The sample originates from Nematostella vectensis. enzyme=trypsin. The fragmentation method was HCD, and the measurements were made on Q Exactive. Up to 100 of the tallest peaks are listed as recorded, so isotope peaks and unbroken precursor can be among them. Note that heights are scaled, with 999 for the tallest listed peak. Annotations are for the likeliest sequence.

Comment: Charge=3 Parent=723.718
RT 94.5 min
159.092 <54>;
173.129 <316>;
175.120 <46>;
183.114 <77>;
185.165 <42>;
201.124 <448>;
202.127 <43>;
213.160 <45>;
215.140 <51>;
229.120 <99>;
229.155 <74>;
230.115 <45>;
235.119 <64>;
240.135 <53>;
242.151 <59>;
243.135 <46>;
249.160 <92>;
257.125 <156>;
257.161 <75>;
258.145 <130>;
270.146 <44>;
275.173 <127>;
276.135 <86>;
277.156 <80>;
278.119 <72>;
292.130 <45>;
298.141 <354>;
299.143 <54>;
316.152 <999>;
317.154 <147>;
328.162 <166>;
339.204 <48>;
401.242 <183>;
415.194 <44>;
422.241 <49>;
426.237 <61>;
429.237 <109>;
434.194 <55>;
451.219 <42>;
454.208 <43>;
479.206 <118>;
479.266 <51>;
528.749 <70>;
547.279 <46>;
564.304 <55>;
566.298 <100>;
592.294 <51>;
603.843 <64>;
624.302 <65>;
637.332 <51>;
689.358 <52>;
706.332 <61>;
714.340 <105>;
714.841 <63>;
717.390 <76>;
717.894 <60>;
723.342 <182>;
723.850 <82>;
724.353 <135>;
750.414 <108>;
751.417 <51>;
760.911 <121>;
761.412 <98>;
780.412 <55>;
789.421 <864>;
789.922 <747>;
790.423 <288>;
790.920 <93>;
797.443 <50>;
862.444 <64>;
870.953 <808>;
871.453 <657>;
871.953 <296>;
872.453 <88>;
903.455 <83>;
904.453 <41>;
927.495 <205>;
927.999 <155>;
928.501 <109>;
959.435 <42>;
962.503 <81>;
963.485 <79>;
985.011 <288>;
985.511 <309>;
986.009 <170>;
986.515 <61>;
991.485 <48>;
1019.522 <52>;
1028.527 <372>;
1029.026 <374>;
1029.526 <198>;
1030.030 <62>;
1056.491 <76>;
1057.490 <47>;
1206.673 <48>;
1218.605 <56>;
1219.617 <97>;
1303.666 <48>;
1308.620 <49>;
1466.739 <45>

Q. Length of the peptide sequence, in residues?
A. 20 amino acid residues.

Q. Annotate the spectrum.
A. y2+ +QK (275.173), y3+ +F (422.241), y4+ +G (479.266), y4++ (240.135), y5+ +S (566.298), y6+ +A (637.332), y7+ +I (750.414), y9+ +PD (962.503), y13++ (717.390), y14++ +S (760.911), y15++ +G (789.421), y16++ +Y (870.953), y17++ +L (927.495), y18++ +D (985.011), y19++ +S (1028.527), b2+ +IS (201.124), b3+ +D (316.152), b4+ +L (429.237), b5+ +Y (592.294), y2-H2O+ (257.161), y2-NH3+ (258.145), y15-H2O++ (780.412), y16-NH3++ (862.444), y19-H2O++ (1019.522), b2-H2O+ (183.114), b3-H2O+ (298.141), a2+ (173.129), a4+ (401.242), a5+ (564.304), internal-TL (215.140), internal-DL (229.120), internal-LY-CO (249.160), internal-FQ (276.135), internal-LY (277.156), internal-SGF (292.130), b2+ isotope (202.127), b3-H2O+ isotope (299.143), b3+ isotope (317.154), y13++ isotope (717.894), y7+ isotope (751.417), y14++ isotope (761.412), y15++ isotope (789.922), y15++ 2nd isotope (790.423), y15++ 3rd isotope (790.920), y16++ isotope (871.453), y16++ 2nd isotope (871.953), y16++ 3rd isotope (872.453), y17++ isotope (927.999), y17++ 2nd isotope (928.501), y18++ isotope (985.511), y18++ 2nd isotope (986.009), y18++ 3rd isotope (986.515), y19++ isotope (1029.026), y19++ 2nd isotope (1029.526), y19++ 3rd isotope (1030.030)

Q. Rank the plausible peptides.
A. ISDLYGSTLTRPDIASGFQK, secure, 99%

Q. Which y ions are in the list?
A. y2, y3, y4, y5, y6, y7, y9, y13, y14, y15, y16, y17, y18 and y19.

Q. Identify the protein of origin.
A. Programmed cell death protein 4 (NEMVEDRAFT_v1g233387, A7SMV1), residues 200 to 219.

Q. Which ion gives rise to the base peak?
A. What appears at m/z 316.152 is b3+, namely the first 3 residues (ISD), charge 1+.

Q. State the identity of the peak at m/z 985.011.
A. The signal at m/z 985.011 corresponds to y18++, namely the last 18 residues (DLYGSTLTRPDIASGFQK), charge 2+.